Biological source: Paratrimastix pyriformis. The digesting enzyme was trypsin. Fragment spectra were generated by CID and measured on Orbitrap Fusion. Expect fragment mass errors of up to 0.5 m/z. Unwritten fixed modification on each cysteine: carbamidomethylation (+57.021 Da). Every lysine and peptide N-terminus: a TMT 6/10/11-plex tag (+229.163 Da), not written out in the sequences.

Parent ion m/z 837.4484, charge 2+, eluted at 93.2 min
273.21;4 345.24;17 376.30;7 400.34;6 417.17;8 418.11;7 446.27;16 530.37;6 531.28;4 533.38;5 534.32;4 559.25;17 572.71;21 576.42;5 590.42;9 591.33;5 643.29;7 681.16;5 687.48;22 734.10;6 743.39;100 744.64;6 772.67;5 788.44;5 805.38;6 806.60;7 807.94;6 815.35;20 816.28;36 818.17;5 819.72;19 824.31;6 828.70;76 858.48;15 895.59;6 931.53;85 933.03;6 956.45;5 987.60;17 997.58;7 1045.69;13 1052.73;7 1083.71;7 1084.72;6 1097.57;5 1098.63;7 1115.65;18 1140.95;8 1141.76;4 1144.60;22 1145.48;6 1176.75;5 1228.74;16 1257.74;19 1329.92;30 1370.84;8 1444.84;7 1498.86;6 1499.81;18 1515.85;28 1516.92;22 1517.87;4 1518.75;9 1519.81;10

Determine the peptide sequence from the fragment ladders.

The precursor has m/z 837.4484 and charge 2+, which gives a neutral mass of 1672.882 Da.

y series, read from the C-terminus, beginning at water plus a proton (19.018):
y? 417.17: +398.15 = unidentified residues
y? 530.37: +113.20 = L/I
y? 743.39: +213.02 = tentatively G + R, or N + V, order unknown
y? 858.48: +115.09 = D
y? 987.60: +129.12 = E
y? 1115.65: +128.05 = Q
y? 1228.74: +113.09 = L/I
y? 1329.92: +101.18 = T
Step from the last y ion to MH+: 343.97 = D with the terminal +229.16

The b series goes from the N-terminus, and its starting value is a proton (1.007):
b1 345.24: +344.23 = D with the terminal +229.16
b2 446.27: +101.03 = T
b3 559.25: +112.98 = L/I
b4 687.48: +128.23 = Q
b6 931.53: +244.05 = tentatively D + E, or F + P, or L/I + M, or M(+15.99) + P, order unknown
b7 1045.69: +114.16 = N
b8 1144.60: +98.91 = V
b9 1257.74: +113.14 = L/I
b10 1370.84: +113.10 = L/I
b11 1499.81: +128.97 = E
Step from the last b ion to MH+ less water: 156.07 = R

The peptide DTLQEDNVILER is the match, with a theoretical mass of 1672.883 Da. These steps cannot tell L from I.

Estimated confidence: 99%
Fragment annotation:
* 417.17 = y3
* 530.37 = y4
* 743.39 = y6
* 858.48 = y7
* 987.60 = y8
* 1115.65 = y9
* 1228.74 = y10
* 1329.92 = y11
* 345.24 = b1
* 446.27 = b2
* 559.25 = b3
* 687.48 = b4
* 931.53 = b6
* 1045.69 = b7
* 1144.60 = b8
* 1257.74 = b9
* 1370.84 = b10
* 1499.81 = b11
* 400.34 = y3-NH3
* 1097.57 = y9-H2O
* 1098.63 = y9-NH3
* 788.44 = a5
* 828.70 = p-H2O^2
* 1145.48 = b8 13C